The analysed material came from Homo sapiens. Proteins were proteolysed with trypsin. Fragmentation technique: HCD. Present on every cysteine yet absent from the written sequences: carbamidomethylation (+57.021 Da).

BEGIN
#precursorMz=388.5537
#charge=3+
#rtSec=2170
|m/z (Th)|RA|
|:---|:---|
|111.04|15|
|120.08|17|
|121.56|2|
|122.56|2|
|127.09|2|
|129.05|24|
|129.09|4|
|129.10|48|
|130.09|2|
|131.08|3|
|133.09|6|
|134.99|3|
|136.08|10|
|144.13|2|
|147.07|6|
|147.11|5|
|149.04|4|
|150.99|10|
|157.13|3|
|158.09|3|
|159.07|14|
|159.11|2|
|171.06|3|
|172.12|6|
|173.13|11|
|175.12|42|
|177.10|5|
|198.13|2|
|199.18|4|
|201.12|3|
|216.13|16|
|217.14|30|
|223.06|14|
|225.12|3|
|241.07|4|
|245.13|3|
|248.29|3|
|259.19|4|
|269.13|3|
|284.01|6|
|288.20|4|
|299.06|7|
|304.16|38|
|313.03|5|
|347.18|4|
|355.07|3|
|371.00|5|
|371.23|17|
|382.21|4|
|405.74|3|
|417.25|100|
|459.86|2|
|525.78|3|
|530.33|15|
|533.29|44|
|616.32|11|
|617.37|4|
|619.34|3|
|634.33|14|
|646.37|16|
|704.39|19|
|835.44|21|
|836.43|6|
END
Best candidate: LSKMSSLLER
Match confidence: 0.99
Close rivals: none found
Calculated mass: 1162.6380 Da
Explained intensity: 44%
Protein: Mediator of RNA polymerase II transcription subunit 1 (MED1, Q15648)
Precursor neutral mass: 1162.639 Da
Order taken from the database: none
Marked peaks: {"y1-NH3": 158.09, "a2": 173.13, "y1": 175.12, "b2": 201.12, "int(SK)": 216.13, "y2": 304.16, "int(SKM)": 347.18, "y3": 417.25, "y9++": 525.78, "y4": 530.33, "b6-H2O": 616.32, "y5": 617.37, "b6": 634.33, "y6": 704.39, "y7": 835.44}